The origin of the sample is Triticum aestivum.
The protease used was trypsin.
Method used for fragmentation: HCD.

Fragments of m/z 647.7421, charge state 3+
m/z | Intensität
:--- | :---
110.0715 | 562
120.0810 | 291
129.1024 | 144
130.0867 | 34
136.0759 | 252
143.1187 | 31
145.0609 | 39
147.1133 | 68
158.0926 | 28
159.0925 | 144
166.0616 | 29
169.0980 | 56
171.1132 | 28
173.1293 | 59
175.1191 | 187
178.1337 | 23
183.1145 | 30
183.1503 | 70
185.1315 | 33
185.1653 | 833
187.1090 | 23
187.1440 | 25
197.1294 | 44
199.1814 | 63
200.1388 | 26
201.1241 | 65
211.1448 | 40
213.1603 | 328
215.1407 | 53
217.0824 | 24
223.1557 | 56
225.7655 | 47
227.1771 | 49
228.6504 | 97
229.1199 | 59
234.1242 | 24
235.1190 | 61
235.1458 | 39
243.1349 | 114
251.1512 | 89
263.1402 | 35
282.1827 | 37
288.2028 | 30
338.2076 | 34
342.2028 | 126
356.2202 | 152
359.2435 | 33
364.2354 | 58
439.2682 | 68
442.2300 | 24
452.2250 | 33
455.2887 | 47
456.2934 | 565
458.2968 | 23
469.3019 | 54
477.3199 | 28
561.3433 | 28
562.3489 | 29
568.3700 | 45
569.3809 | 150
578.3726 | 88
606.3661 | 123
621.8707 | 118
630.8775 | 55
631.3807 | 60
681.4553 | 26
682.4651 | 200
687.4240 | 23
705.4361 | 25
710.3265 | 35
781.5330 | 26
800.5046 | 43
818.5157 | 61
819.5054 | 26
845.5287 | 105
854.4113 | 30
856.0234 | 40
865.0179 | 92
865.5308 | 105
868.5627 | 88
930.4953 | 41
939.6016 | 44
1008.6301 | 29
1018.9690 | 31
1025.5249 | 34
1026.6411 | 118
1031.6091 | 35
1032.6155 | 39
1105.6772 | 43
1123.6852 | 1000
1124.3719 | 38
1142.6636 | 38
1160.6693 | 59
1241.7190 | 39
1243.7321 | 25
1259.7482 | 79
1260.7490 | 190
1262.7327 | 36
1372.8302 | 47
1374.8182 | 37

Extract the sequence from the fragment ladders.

The precursor is at m/z 647.7421, its charge is 3+, and its neutral mass is 1940.204 Da.

Starting from water plus a proton (19.018), the y series reads from the C-terminus:
y1 175.1191: +156.1013 = R
y2 288.2028: +113.0837 = L/I
y3 359.2435: +71.0407 = A
y4 456.2934: +97.0499 = P
y5 569.3809: +113.0875 = L/I
y6 682.4651: +113.0842 = L/I
y7 781.5330: +99.0679 = V
y8 868.5627: +87.0297 = S
y9 939.6016: +71.0389 = A
y10 1026.6411: +87.0395 = S
y11 1123.6852: +97.0441 = P
y12 1260.7490: +137.0638 = H
Between the last y ion and the whole peptide (MH+): 680.46 = an unread stretch

b ions: N-terminus first, starting mass one proton (1.007):
b2 213.1603: +212.1530 = a gap (could be L/I + V, in either order)
b3 342.2028: +129.0425 = E
b4 455.2887: +113.0859 = L/I
b5 568.3700: +113.0813 = L/I
b6 681.4553: +113.0853 = L/I
b7 818.5157: +137.0604 = H
b(n) 1160.6693: +342.1536 = an unread stretch
b(n) 1259.7482: +99.0789 = V
b(n) 1372.8302: +113.0820 = L/I

That gives <gap 212.1530>ELLLHPSASVLLPALR; these steps do not settle the rest. Mass does not tell L from I, so L stands for either.

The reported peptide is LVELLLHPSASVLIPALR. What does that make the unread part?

212.1530: LV, 212.152 by calculation
The peptide's calculated mass is 1940.182 Da.

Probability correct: 90%
What each peak is:
1123.6852: y11
185.1653: a2
456.2934: y4
110.0715: imm H
213.1603: b2
682.4651: y6
1260.7490: y12
175.1191: y1
356.2202: int. ELL
569.3809: y5
342.2028: b3
621.8707: y12-H2O++
1026.6411: y10
243.1349: int. EL
228.6504: y4++
865.0179: y16++
251.1512: int. LH
868.5627: y8
1259.7482: b12
183.1503: int. IP-CO
439.2682: y4-NH3
201.1241: int. VE-CO
199.1814: int. LL-CO
818.5157: b7
235.1190: int. HP
631.3807: y12++ 13C
229.1199: int. VE
1160.6693: b11
364.2354: int. LLH
223.1557: int. LH-CO
169.0980: int. PA
630.8775: y12++
469.3019: int. ELLL
215.1407: int. EL-CO
227.1771: int. LL
1372.8302: b13
455.2887: b4
568.3700: b5
939.6016: y9
1105.6772: y11-H2O
800.5046: y15++
211.1448: int. IP
856.0234: y16-H2O++
1241.7190: b12-H2O
1142.6636: b11-H2O
282.1827: int. IPA
338.2076: int. ELL-H2O
359.2435: y3
288.2028: y2
1008.6301: y10-H2O
562.3489: y11++
477.3199: int. LLLH
158.0926: y1-NH3
681.4553: b6
781.5330: y7
1243.7321: y12-NH3
442.2300: int. PSASV
187.1090: int. SV
687.4240: y13++